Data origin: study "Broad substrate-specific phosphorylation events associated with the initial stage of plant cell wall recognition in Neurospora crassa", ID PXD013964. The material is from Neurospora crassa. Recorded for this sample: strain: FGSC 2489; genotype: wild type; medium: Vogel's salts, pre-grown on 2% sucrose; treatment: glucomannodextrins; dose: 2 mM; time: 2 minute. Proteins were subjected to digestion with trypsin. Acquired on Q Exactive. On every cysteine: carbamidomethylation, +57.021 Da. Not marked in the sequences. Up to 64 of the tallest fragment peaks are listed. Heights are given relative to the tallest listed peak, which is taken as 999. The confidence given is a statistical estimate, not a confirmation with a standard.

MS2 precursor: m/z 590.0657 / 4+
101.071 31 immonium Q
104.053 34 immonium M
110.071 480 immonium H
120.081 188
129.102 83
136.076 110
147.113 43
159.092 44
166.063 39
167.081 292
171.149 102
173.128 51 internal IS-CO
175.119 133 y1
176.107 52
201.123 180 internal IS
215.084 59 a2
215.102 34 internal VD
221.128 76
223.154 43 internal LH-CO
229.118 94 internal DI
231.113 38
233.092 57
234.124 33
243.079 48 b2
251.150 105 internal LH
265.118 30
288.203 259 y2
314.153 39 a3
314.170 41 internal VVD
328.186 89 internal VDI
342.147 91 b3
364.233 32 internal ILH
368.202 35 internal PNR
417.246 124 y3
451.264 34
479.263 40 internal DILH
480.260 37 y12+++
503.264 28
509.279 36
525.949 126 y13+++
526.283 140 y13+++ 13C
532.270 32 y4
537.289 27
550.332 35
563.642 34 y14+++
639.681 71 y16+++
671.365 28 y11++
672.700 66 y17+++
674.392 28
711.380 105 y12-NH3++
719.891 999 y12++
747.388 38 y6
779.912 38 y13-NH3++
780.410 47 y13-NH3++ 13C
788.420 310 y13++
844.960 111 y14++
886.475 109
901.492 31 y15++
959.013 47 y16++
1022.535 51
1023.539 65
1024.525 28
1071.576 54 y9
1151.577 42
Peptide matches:
1. [Gln->pyro-Glu]-QMVVDILHPNRPNISKDELR, probability 99%
Mods: cyclisation to pyroglutamate on the N-terminus
Precursor mass error: +0.7 ppm
Explained intensity: 72%
Bonds covered: 14 of 19
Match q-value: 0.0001
Protein match: 40S ribosomal protein S24 (NCU07182, Q1K5V9)
Residues: 25-44
Observed mass: 2356.234 Da